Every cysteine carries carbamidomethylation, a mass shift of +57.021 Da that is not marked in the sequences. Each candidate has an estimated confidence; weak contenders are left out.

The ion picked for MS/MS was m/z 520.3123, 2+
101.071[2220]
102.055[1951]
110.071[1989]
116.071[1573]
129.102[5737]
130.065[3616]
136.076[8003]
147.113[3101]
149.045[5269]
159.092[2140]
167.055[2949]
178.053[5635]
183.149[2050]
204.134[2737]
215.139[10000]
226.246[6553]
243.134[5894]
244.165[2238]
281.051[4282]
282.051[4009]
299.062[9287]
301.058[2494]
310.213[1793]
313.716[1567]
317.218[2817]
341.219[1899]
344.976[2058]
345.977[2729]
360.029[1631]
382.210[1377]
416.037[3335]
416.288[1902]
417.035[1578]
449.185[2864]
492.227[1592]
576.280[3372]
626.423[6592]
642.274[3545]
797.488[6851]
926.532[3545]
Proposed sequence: LEGNPIVLGK 99%
Chemical formula: C47H82N12O14; Precursor mass error: +2.6 ppm; Explained intensity: 39%; Bond coverage: 7 of 9; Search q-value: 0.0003; Stretches of unproven order: G3-N4, P5-I6
Assigned peaks:
102.055	immonium E
129.102	y1-H2O
147.113	y1
204.134	y2
215.139	a2
243.134	b2
310.213	int. PIV
313.716	y6++
317.218	y3
382.210	int. GNPI
416.288	y4
626.423	y6
797.488	y8
926.532	y9

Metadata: Species of origin: Homo sapiens. The sample: material: spinal cord. Peptides were generated by digestion with trypsin. These are HCD spectra acquired on Orbitrap Exploris 480.